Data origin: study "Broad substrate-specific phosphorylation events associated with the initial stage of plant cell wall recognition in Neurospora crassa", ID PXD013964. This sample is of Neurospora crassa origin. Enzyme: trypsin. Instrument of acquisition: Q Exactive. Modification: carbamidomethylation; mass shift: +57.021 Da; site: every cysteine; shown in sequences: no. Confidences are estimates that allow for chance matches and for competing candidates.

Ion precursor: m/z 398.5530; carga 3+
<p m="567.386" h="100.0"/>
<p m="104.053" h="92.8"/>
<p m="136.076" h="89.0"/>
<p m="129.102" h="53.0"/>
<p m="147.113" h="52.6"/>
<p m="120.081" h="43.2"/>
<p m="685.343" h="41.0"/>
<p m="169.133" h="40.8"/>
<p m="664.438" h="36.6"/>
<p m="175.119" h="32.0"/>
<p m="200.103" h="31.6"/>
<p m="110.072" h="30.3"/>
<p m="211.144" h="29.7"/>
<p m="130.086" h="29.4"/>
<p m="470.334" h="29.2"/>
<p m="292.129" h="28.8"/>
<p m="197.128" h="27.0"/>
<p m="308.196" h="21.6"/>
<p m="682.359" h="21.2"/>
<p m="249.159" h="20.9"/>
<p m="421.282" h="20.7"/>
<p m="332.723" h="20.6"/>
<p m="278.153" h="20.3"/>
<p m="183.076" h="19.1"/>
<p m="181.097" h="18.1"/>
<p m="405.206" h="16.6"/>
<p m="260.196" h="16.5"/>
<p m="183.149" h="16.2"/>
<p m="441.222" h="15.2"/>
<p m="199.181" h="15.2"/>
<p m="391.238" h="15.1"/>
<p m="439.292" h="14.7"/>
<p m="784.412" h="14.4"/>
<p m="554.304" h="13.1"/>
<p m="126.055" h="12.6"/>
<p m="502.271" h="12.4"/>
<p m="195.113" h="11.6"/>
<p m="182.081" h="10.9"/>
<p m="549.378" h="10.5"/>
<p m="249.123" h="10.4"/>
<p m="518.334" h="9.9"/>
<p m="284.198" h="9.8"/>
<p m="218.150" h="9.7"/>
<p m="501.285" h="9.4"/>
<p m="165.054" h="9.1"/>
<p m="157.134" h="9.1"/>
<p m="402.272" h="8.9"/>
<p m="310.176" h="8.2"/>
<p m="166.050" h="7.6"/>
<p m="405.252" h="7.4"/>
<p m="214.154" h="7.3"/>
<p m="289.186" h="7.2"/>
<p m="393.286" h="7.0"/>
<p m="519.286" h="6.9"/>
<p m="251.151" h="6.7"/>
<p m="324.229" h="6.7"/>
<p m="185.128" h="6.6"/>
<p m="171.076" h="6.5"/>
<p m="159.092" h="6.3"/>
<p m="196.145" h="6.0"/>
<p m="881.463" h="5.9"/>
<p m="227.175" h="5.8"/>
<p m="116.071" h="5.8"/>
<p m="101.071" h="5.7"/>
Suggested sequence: AQIPVMIHER, very strong
Calculated monoisotopic mass: 1192.6387 Da
Explained intensity: 23%
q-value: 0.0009
Measured neutral mass: 1192.637 Da
Explained peaks: y1 +R 175.119, y3 +HE 441.222, y4 +I 554.304, y5 +M 685.343, y6 +V 784.412, y7 +P 881.463, b2 +AQ 200.103, b2-NH3 183.076, imm. Q 101.071, imm. M 104.053, imm. H 110.072